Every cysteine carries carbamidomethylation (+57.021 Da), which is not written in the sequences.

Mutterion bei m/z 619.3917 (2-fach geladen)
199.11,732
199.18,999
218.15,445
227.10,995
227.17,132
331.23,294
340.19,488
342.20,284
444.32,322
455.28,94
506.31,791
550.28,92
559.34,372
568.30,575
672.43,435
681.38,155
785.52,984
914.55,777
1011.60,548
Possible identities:
  LLPELLDILAK (confident)
Monoisotopic mass: 1236.7693 Da; Share of listed intensity explained: 99%; Bonds covered: 8 of 10; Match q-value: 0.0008; Precursor neutral mass: 1236.769 Da
Fragment assignments:
199.11,732 = PE-CO internal
199.18,999 = a2
218.15,445 = y2
227.10,995 = PE internal
227.17,132 = b2
331.23,294 = y3
340.19,488 = LPE internal
342.20,284 = LLD internal
444.32,322 = y4
455.28,94 = LLDI internal
506.31,791 = y9^2
550.28,92 = ?
559.34,372 = y5
568.30,575 = PELLD internal
672.43,435 = y6
681.38,155 = PELLDI internal
785.52,984 = y7
914.55,777 = y8
1011.60,548 = y9

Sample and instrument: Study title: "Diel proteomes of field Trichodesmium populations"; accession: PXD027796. Recorded for this sample: organism: Trichodesmium; material: colonies of mixed morphology; setting: open ocean surface, subtropical Atlantic; extract: SDS protein extract, tryptic digest. Proteins were cut into peptides with trypsin. What were the spectra measured on? Q Exactive HF.